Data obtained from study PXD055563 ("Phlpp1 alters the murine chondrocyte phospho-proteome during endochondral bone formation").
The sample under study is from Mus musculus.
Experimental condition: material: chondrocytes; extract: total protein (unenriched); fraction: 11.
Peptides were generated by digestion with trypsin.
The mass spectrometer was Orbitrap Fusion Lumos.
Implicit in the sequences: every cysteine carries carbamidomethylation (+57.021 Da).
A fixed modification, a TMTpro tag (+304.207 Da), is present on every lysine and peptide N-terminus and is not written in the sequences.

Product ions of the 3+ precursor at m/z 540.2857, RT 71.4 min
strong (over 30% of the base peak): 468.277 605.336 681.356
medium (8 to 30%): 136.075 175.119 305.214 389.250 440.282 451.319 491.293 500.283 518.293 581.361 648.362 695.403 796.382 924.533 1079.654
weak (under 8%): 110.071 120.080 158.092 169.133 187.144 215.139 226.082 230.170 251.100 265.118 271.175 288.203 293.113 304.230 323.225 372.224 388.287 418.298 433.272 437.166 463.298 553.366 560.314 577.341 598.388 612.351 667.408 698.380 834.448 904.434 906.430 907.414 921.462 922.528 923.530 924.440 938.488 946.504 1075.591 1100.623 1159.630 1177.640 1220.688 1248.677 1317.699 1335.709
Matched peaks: [(136.075, "Y immonium"), (158.092, "y1-NH3"), (175.119, "y1"), (187.144, "internal TL-CO"), (215.139, "internal TL"), (265.118, "internal YE-CO"), (271.175, "y2-NH3"), (288.203, "y2"), (293.113, "internal YE"), (305.214, "cleaved tag"), (372.224, "y3-NH3"), (389.250, "y3"), (440.282, "a1"), (468.277, "b1"), (500.283, "y4-H2O"), (518.293, "y4"), (553.366, "a2"), (581.361, "b2"), (667.408, "a3"), (681.356, "y5"), (695.403, "b3"), (796.382, "y6"), (906.430, "y7-H2O"), (907.414, "y7-NH3"), (921.462, "b5-NH3"), (924.440, "y7"), (938.488, "b5")]
Top candidate: YLNQDYETLR
Probability: 99%
Modified residues: only the fixed ones; Molecular formula: C66[13C]7H112N16[15N]2O23; Matched intensity: 66%; Protein: Calpain-2 catalytic subunit (Capn2, O08529); Protein's organism: Mus musculus; Observed mass: 1617.835 Da; Order not shown by the fragments: none